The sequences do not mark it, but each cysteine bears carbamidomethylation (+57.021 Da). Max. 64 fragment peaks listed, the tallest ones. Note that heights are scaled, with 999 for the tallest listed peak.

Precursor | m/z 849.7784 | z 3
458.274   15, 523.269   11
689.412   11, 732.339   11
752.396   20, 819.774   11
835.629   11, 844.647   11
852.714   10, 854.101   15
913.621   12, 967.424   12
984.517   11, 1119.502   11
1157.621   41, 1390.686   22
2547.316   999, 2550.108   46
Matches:
1) RYAGLKPEELPTCESLKDTIAR 60%
Fragment assignments: 1390.686 = y12, 752.396 = y13^2, 689.412 = b6, 1157.621 = b10, 2547.316 = precursor

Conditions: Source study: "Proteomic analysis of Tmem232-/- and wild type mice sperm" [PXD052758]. Derived from Mus musculus. Sample details: material: sperm from caudal epididymis; time: 8 weeks old; multiplexed genotypes: Tmem232 knockout and wild type. Protease for the digest: trypsin. Source instrument: timsTOF Pro. These are deconvoluted peaks, so an ion of higher charge, the precursor included, can appear at its 1+ m/z.